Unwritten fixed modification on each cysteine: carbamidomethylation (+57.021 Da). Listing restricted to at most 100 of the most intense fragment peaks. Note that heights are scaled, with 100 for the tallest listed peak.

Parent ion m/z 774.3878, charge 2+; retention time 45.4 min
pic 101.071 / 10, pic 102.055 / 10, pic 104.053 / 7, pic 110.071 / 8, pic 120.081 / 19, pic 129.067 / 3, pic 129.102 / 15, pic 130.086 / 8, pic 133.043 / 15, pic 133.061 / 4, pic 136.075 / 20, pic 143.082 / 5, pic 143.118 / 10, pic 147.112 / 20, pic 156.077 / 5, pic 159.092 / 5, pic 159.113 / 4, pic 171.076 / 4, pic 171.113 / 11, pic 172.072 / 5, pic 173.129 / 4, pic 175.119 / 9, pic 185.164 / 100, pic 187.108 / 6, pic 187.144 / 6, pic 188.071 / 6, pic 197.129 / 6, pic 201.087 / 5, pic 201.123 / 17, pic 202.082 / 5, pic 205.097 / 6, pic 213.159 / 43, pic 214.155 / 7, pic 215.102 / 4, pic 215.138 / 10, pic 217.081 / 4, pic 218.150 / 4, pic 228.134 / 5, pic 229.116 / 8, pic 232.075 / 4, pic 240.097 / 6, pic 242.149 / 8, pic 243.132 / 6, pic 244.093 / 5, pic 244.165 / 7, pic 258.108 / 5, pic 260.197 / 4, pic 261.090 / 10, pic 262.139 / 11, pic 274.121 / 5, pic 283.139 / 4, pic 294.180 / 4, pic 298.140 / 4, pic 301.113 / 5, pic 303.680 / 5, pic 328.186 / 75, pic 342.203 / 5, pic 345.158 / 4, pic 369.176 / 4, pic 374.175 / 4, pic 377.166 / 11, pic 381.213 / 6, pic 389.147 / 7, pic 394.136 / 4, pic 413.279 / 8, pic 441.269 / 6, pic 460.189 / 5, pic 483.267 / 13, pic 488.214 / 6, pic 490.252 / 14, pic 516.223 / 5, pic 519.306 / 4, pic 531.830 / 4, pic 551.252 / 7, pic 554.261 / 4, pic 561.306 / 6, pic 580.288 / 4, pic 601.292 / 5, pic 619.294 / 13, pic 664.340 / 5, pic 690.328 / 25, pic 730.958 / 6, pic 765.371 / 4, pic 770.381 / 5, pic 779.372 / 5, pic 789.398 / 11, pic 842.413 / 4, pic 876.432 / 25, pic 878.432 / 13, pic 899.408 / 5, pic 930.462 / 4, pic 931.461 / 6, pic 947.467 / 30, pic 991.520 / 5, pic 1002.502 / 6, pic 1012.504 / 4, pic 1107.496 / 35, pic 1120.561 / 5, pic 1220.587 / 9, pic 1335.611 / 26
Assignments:
102.055: imm. E
129.102: y1-H2O
130.086: y1-NH3
133.043: imm. C(cam)
143.118: int. VA-CO
147.112: y1
159.113: int. SV-CO
171.113: int. VA
185.164: a2
187.108: int. SV
201.087: int. AE
201.123: int. DL-CO
213.159: b2
215.102: int. VD
215.138: int. EL-CO
229.116: int. DL
232.075: int. CA
243.132: int. EL
262.139: y2
274.121: int. LC
328.186: b3
345.158: int. LCA
377.166: y3
389.147: int. DLC
441.269: b4
460.189: int. DLCA
488.214: int. VDLC
490.252: y4
619.294: y5
690.328: y6
765.371: p-H2O^2
789.398: y7
876.432: y8
947.467: y9
1107.496: y10
1220.587: y11
1335.611: y12
Match: LVDLCASVAELDDK
Posterior probability: 99%
Mods: only the fixed ones | Elemental formula: C65H110N16O25S | Precursor error: +4.0 ppm | Bonds covered: 12 of 13 | Protein match: Nuclear pore complex protein Nup93 (NUP93, Q8N1F7) | Location: 205-218 | Taxon: Homo sapiens | Order not shown by the fragments: L1-V2

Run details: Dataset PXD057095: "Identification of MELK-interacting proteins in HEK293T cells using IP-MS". The sample was obtained from Homo sapiens. Sample conditions: strain: HEK293T; material: cell lysate; extract: anti-FLAG immunoprecipitate, 3×FLAG peptide eluate; time: 48 h after transfection. Digest: trypsin. MS2 spectra: HCD, acquired on Q Exactive HF.